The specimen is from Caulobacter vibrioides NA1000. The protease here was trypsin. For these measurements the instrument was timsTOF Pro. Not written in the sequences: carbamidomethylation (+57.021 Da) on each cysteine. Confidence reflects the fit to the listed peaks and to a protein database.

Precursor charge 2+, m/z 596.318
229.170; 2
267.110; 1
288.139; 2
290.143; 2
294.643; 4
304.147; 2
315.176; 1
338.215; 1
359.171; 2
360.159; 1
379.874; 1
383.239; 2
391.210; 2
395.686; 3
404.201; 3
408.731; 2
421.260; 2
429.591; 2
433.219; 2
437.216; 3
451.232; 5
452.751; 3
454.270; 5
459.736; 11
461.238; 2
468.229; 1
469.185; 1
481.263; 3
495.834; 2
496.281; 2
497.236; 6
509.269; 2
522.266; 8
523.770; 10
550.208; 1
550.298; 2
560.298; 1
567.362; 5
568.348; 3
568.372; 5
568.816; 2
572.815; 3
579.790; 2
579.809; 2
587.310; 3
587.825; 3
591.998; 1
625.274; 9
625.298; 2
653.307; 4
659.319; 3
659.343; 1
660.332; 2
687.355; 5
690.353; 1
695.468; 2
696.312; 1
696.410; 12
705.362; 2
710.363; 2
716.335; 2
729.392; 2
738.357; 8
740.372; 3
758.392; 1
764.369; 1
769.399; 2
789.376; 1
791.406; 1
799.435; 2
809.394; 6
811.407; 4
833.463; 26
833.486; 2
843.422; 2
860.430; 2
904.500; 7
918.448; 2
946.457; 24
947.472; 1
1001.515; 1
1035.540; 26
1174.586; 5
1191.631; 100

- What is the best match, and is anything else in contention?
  {"GVMAHELAHVK": 0.99}

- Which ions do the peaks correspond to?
  383.24 is y3, 454.27 is y4, 567.36 is y5, 696.41 is y6, 833.46 is y7, 904.50 is y8, 452.75 is y8++, 1035.54 is y9, 288.14 is b3, 359.17 is b4, 625.27 is b6, 738.36 is b7, 809.39 is b8, 946.46 is b9, 509.27 is y9-H2O++, 710.36 is a7, 587.31 is precursor-H2O++, 1191.63 is precursor, 451.23 is int. AHEL, 469.19 is int. MAHE

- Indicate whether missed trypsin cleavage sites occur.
  None.

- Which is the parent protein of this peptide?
  Protease HtpX homolog (htpX, B8H051), residues 130 to 140.

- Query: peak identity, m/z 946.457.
  The peak at m/z 946.457 is assigned to b9, which represents the first 9 residues (GVMAHELAH), charge 1+.

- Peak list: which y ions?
  y3, y4, y5, y6, y7, y8 and y9.